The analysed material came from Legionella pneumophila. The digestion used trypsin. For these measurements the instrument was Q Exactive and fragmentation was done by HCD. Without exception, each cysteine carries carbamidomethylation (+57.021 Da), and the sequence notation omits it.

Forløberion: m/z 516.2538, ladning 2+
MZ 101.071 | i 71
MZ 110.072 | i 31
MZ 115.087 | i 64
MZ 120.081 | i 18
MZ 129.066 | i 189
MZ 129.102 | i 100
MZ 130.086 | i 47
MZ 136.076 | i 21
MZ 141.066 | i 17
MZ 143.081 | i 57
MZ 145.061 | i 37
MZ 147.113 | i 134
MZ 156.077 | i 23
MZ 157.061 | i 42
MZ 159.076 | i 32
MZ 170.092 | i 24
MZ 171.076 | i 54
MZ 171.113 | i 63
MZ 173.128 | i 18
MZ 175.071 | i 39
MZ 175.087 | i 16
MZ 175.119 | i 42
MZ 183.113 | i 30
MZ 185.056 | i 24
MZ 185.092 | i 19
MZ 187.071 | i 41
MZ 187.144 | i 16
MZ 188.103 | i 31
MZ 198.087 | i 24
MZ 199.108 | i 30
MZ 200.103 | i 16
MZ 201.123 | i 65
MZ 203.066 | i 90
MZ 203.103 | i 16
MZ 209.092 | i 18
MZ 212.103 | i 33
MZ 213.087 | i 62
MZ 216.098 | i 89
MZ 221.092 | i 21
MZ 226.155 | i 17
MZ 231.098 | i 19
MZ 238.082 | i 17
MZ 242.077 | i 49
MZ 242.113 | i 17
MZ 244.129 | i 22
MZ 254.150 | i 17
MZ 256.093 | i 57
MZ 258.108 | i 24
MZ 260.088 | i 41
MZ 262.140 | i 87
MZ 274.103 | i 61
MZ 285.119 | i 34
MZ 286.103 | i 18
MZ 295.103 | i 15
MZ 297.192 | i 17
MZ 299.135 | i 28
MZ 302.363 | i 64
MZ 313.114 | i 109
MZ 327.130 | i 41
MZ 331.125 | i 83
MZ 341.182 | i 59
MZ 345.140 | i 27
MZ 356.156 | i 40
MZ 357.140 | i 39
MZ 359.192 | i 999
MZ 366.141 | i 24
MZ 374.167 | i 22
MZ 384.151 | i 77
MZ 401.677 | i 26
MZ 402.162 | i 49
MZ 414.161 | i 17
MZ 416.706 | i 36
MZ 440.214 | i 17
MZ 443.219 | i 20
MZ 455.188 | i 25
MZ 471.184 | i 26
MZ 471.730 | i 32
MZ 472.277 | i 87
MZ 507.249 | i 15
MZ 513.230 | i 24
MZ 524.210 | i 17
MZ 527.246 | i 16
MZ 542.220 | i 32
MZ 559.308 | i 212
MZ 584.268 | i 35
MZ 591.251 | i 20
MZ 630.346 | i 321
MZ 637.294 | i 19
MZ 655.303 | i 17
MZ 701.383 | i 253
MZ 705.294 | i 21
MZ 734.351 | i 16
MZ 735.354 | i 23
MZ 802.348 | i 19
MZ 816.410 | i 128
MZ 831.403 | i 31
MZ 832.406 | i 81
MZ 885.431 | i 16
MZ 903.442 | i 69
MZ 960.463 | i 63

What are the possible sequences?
{"AGSDAASIPDK": 0.99}

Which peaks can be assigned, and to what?
147.113 y1 | 262.140 y2 | 359.192 y3 | 472.277 y4 | 559.308 y5 | 630.346 y6 | 701.383 y7 | 816.410 y8 | 903.442 y9 | 960.463 y10 | 129.066 b2 | 216.098 b3 | 331.125 b4 | 402.162 b5 | 129.102 y1-H2O | 130.086 y1-NH3 | 244.129 y2-H2O | 341.182 y3-H2O | 885.431 y9-H2O | 443.219 y9-H2O^2 | 471.730 y10-H2O^2 | 198.087 b3-H2O | 313.114 b4-H2O | 384.151 b5-H2O | 455.188 b6-H2O | 542.220 b7-H2O | 655.303 b8-H2O | 101.071 a2 | 188.103 a3 | 374.167 a5 | 507.249 prec-H2O^2 | 115.087 int. AA-CO | 141.066 int. AS-H2O | 143.081 int. AA | 145.061 int. GS | 159.076 int. AS | 173.128 int. SI-CO | 175.071 int. SD-CO | 183.113 int. SI-H2O | 185.056 int. SD-H2O | 185.092 int. PD-CO | 187.071 int. DA | 201.123 int. SI | 203.066 int. SD | 213.087 int. PD | 242.077 int. GSD-H2O | 256.093 int. SDA-H2O | 258.108 int. DAA | 260.088 int. GSD | 274.103 int. SDA | 345.140 int. SDAA

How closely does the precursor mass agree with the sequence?
theoretical_mz=516.2538; error=-0.1 ppm.

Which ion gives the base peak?
m/z: 359.192 | Ion: y3 | Description: the last 3 residues (PDK), charge 1+